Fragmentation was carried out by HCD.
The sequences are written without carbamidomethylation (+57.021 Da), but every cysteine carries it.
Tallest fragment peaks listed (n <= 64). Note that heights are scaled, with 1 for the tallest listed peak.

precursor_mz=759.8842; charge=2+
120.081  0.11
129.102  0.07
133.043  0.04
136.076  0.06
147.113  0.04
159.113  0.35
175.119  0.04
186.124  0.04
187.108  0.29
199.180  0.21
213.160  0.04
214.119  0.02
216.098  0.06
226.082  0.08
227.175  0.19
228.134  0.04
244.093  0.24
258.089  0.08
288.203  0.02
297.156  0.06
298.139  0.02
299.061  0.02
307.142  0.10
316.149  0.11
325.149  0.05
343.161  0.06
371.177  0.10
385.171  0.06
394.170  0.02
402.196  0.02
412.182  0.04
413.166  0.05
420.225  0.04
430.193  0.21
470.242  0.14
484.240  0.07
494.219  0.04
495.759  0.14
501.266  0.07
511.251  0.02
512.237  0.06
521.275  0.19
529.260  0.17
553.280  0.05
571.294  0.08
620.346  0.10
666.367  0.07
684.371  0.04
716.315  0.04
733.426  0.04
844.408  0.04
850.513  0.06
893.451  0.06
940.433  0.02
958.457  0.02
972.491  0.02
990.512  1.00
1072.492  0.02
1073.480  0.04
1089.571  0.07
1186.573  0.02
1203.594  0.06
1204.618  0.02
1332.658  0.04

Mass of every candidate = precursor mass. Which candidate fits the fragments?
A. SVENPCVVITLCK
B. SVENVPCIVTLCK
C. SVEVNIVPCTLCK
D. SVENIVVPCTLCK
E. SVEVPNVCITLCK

B fits best. Ion matches (b and y): 10 for A, 15 for B, 10 for C, 9 for D and 8 for E.

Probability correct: 99%
Ions assigned:
990.512: y(8)
159.113: a(2)
187.108: b(2)
244.093: internal EN
430.193: b(4)
521.275: y(4)
529.260: b(5)
495.759: y(8)^2+
470.242: internal VPCI
316.149: b(3)
371.177: internal PCI
307.142: y(2)
620.346: y(5)
258.089: internal PC
226.082: internal EN-H2O
129.102: y(1)-H2O
501.266: a(5)
1089.571: y(9)
343.161: internal VEN
512.237: b(5)-NH3
216.098: internal EN-CO
893.451: y(7)
325.149: internal VEN-H2O
413.166: b(4)-NH3
1332.658: y(11)
412.182: b(4)-H2O
420.225: y(3)
186.124: internal NV-CO
147.113: y(1)
133.043: imm(C(cam))
733.426: y(6)
684.371: internal PCIVTL
213.160: internal IV
972.491: y(8)-H2O
214.119: internal NV
298.139: b(3)-H2O
511.251: b(5)-H2O
402.196: a(4)